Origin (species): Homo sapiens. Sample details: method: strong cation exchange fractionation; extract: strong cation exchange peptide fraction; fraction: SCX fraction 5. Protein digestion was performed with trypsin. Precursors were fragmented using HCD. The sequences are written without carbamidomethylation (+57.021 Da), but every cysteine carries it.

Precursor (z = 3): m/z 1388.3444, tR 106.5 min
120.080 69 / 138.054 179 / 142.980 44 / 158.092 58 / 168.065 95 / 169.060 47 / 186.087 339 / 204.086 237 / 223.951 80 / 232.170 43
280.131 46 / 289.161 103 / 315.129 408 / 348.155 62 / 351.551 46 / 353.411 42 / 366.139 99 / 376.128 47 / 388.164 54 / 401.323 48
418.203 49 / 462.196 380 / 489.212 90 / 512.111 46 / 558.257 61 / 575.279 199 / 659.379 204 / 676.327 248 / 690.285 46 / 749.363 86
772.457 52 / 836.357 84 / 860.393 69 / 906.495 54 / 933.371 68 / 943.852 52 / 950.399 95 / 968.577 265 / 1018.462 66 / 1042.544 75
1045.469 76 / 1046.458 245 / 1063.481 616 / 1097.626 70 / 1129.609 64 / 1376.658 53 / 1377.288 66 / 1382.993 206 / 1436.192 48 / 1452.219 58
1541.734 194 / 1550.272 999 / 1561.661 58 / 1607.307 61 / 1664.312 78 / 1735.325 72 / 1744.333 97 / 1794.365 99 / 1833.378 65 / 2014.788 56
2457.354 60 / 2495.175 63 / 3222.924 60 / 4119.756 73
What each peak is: [(120.080, "imm. F"), (158.092, "a2"), (169.060, "b2-NH3"), (186.087, "b2"), (289.161, "y2"), (315.129, "b3"), (348.155, "internal AEF"), (376.128, "internal TCN"), (388.164, "internal CNI"), (418.203, "y3"), (462.196, "b4"), (489.212, "internal LTCN"), (558.257, "b5-NH3"), (575.279, "b5"), (659.379, "y5"), (676.327, "b6"), (772.457, "y6"), (836.357, "b7"), (933.371, "b8-NH3"), (950.399, "b8"), (968.577, "y8"), (1042.544, "y18(2+)"), (1045.469, "b9-H2O"), (1046.458, "b9-NH3"), (1063.481, "b9"), (1097.626, "y9"), (1550.272, "y28(2+)"), (1735.325, "y31-NH3(2+)"), (1794.365, "y32(2+)")]
ID: NAEFLTCNIPTSNASNNMVTTEKVENGQEPVIKLENR isolated at M+1, 0.90
Modifications: only the fixed ones
Calculated mass: 4161.0107 Da
Share of listed intensity explained: 66%